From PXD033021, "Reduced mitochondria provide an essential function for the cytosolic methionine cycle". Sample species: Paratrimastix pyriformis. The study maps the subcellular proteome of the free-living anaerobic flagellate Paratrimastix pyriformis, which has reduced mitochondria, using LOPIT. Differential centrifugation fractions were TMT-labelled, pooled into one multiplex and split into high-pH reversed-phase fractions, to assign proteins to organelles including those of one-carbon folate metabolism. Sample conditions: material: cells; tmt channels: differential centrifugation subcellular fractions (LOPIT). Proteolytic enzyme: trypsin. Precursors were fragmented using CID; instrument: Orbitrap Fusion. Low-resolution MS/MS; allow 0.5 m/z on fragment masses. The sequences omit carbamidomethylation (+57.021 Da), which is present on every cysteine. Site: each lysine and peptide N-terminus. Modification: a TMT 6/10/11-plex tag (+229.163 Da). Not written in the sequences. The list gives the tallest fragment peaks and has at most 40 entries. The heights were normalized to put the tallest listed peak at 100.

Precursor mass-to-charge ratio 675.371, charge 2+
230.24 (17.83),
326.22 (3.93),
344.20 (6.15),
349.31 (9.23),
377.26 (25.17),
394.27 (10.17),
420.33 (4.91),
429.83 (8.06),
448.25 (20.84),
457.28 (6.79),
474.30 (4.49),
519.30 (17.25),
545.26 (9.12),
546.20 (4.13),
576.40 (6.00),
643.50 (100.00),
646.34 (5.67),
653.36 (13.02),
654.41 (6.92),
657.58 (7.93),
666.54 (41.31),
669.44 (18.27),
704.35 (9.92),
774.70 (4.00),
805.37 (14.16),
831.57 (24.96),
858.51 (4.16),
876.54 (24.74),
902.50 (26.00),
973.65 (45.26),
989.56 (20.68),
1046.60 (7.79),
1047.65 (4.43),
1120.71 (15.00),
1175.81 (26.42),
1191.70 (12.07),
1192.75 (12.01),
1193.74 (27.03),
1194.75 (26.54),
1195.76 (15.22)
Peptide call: FAAGQTALGER (secure)
Formula: C56[13C]4H97N16[15N]O18
Theoretical neutral mass: 1348.7302 Da
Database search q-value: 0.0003
Order not fixed by the main ion series: none
Peak assignments: 474.30 = y4, 545.26 = y5, 646.34 = y6, 831.57 = y8, 902.50 = y9, 973.65 = y10, 377.26 = b1, 448.25 = b2, 519.30 = b3, 576.40 = b4, 704.35 = b5, 805.37 = b6, 876.54 = b7, 989.56 = b8, 1046.60 = b9, 1175.81 = b10, 344.20 = y3-17, 457.28 = y4-17, 858.51 = b7-18, 349.31 = a1, 420.33 = a2, 666.54 = p-18^2, 546.20 = y5 isotope, 1047.65 = b9 isotope